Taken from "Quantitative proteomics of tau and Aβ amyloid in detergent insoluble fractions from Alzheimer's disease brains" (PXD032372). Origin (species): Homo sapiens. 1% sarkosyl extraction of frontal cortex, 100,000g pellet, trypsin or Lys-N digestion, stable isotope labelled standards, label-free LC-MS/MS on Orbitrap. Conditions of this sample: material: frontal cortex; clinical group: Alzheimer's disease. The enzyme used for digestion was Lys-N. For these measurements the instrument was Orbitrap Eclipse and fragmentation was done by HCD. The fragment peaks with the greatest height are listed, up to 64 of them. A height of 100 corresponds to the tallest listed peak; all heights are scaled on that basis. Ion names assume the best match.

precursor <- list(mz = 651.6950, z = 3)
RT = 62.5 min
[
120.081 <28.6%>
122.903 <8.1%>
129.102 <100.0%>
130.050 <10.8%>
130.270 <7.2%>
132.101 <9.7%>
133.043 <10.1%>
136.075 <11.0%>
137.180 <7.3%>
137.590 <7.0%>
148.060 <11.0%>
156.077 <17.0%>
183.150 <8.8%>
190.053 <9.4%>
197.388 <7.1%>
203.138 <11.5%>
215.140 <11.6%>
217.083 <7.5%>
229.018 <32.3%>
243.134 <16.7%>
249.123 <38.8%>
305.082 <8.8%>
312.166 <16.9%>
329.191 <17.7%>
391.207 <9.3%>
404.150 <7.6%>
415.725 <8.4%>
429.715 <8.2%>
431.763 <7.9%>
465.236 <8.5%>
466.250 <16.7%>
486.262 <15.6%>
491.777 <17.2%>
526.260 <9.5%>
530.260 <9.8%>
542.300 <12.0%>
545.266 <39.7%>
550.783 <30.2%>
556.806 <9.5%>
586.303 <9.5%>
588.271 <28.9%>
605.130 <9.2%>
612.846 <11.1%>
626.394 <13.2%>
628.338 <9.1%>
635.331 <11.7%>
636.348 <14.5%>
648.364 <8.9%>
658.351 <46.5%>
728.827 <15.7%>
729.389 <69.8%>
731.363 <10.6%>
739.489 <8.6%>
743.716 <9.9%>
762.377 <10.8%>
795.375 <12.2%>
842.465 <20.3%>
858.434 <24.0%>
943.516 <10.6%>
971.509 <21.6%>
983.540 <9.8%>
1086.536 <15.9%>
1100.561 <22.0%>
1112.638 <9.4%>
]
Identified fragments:
y3	329.19
y5	545.27
y6	658.35
y7	729.39
y8	842.47
y9	971.51
y9(2+)	486.26
y10	1086.54
b5	626.39
b6	739.49
b8(2+)	491.78
b10(2+)	612.85
b11(2+)	648.36
y3-NH3	312.17
Ranked matches:
1) KRVELLQDELALSEPRG, probability 99%
Modifications: none | Molecular formula: C84H145N25O28 | Monoisotopic mass: 1952.0691 Da | Error: -3.0 ppm | Intensity explained: 31% | Cleavages seen: 9 of 16 | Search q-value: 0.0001 | Protein match: Protein phosphatase 1 regulatory subunit 21 (PPP1R21, Q6ZMI0) | Residues: 71-87 | Protein's organism: Homo sapiens | Measured neutral mass: 1952.063 Da | Stretches of unproven order: K1-L5, S13-E14, P15-G17